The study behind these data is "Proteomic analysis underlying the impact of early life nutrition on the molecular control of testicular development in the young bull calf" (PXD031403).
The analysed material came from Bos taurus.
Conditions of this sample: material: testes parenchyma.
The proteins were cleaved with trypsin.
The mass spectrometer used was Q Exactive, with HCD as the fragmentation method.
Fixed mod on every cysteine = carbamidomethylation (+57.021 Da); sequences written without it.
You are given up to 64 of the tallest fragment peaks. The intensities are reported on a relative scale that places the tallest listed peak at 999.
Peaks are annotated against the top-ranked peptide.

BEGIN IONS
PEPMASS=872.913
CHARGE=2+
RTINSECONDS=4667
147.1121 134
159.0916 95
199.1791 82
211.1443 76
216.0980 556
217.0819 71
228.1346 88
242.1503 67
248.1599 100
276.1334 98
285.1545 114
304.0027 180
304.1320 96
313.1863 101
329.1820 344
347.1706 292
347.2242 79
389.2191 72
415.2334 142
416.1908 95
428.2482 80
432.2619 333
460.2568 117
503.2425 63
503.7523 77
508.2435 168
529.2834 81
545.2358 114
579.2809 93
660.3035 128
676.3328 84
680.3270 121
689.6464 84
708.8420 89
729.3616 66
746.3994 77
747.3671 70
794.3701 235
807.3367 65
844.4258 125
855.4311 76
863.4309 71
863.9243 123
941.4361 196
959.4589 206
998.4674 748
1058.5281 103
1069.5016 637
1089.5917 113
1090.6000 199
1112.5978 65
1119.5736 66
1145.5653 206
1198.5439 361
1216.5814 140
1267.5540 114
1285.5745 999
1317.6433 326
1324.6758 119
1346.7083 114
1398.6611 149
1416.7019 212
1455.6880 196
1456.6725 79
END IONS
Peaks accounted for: nothing assigned
Shortlist: not identified